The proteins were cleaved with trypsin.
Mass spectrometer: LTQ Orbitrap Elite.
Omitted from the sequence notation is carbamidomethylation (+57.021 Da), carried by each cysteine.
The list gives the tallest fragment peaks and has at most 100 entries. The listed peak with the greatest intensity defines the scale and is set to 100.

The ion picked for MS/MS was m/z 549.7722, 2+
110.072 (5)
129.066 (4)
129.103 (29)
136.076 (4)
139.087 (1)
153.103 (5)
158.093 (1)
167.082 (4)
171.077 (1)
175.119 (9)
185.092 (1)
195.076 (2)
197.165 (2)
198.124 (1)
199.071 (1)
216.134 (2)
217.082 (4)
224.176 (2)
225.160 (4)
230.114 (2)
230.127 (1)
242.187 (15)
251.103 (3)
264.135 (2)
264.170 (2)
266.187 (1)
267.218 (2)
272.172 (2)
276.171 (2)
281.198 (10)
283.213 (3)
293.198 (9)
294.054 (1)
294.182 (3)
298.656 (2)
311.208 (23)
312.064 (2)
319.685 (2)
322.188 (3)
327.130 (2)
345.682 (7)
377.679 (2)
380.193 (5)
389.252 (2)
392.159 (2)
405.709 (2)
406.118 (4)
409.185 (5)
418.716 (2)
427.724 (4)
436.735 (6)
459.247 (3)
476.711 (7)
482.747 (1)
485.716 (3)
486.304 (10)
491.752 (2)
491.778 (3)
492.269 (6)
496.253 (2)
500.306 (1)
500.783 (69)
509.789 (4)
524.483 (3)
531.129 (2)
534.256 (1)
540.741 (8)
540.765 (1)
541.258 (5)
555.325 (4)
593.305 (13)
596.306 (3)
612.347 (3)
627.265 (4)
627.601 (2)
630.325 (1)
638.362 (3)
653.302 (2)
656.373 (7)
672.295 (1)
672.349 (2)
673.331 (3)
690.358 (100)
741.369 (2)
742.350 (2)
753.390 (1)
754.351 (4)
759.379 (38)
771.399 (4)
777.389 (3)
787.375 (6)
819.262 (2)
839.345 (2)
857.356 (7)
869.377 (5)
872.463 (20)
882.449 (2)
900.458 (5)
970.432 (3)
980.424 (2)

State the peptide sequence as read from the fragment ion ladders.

The precursor ion (m/z 549.7722, charge 2+) has a neutral mass of 1097.530 Da.

From the C-terminus, the y series, with water plus one proton (19.018) as its origin:
y1 175.119: +156.101 = R
y(n) 496.253: +321.134 = a gap (residues unknown)
y(n) 593.305: +97.052 = P
y(n) 690.358: +97.053 = P
y(n) 857.356: +166.998 = S(+79.97)
y(n) 970.432: +113.076 = L/I
From: last y ion; to: whole peptide (MH+); difference: 128.11 = K

Beginning at a proton (1.007), read the b ions from the N-terminus:
b2 242.187: +241.180 = a gap that may be K + L/I (this step gives no order)
b3 409.185: +166.998 = S(+79.97)

The steps fix KLS[Phospho]PP[321.134]R, where a mass stands for residues that they leave open. Any L could be I.

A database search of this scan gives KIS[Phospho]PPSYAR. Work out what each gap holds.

Gap 321.134 -> SYA (321.132)
Whole peptide: calculated 1097.527 Da, measured 1097.530.

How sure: high
Fragment ions: Y immonium = 136.076; y1-NH3 = 158.093; internal PS-H2O = 167.082; y1 = 175.119; internal PS = 185.092; b2-H2O = 224.176; b2-NH3 = 225.160; b2 = 242.187; internal SY = 251.103; b3-H3PO4 = 311.208; y6²⁺ = 345.682; y7-H3PO4²⁺ = 380.193; b3-NH3 = 392.159; b3 = 409.185; y8-H3PO4²⁺ = 436.735; y4 = 496.253; parent-H3PO4²⁺ = 500.783; parent-H2O²⁺ = 540.765; parent-NH3²⁺ = 541.258; y5 = 593.305; y6-H2O = 672.349; y6-NH3 = 673.331; y6 = 690.358; y7-H3PO4 = 759.379; y7-H2O = 839.345; y7 = 857.356; y8-H3PO4 = 872.463; y8 = 970.432